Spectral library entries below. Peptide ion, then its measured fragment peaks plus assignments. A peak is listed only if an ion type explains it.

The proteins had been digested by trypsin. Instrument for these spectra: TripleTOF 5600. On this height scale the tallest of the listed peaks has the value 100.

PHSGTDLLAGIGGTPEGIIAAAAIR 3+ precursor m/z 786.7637
<peaks>
mz=1296.7189 h=21 ann=y14
mz=1278.6752 h=18 ann=y14-H2O
mz=1277.6459 h=56 ann=b14
mz=1259.6445 h=44 ann=b14-H2O
mz=1249.6482 h=21 ann=a14
mz=1176.6151 h=21 ann=b13
mz=1081.6377 h=100 ann=y11
mz=1062.5747 h=26 ann=b11
mz=949.4730 h=60 ann=b10
mz=892.4548 h=30 ann=b9
mz=855.5421 h=87 ann=y9
mz=821.4233 h=41 ann=b8
mz=781.0934 h=43 ann=precursor-NH3+++
mz=780.7350 h=27 ann=precursor-H2O+++
mz=708.3391 h=32 ann=b7
mz=690.3105 h=22 ann=b7-H2O
mz=685.4324 h=51 ann=y7
mz=639.3349 h=39 ann=b14++
mz=572.3422 h=32 ann=y6
mz=541.3323 h=39 ann=y11++
mz=501.3162 h=32 ann=y5
mz=475.2406 h=21 ann=b10++
mz=359.2407 h=21 ann=y3
mz=285.1542 h=22 ann=int GIGG
mz=227.0998 h=26 ann=int PE
</peaks>
Assignment confidence: almost certain

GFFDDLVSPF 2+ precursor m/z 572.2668
<peaks>
mz=939.4778 h=4 ann=y8
mz=881.4115 h=11 ann=b8
mz=794.3777 h=22 ann=b7
mz=776.3642 h=11 ann=b7-H2O
mz=695.2867 h=17 ann=b6
mz=582.2046 h=6 ann=b5
mz=564.2239 h=7 ann=b5-H2O
mz=467.1924 h=9 ann=b4
mz=378.1340 h=11 ann=int FDD
mz=352.1602 h=9 ann=b3
mz=350.1720 h=39 ann=y3
mz=344.1408 h=9 ann=int DDL
mz=263.1365 h=100 ann=y2
mz=177.0987 h=13 ann=a2
mz=120.0782 h=39 ann=imm F
</peaks>
Assignment confidence: highly likely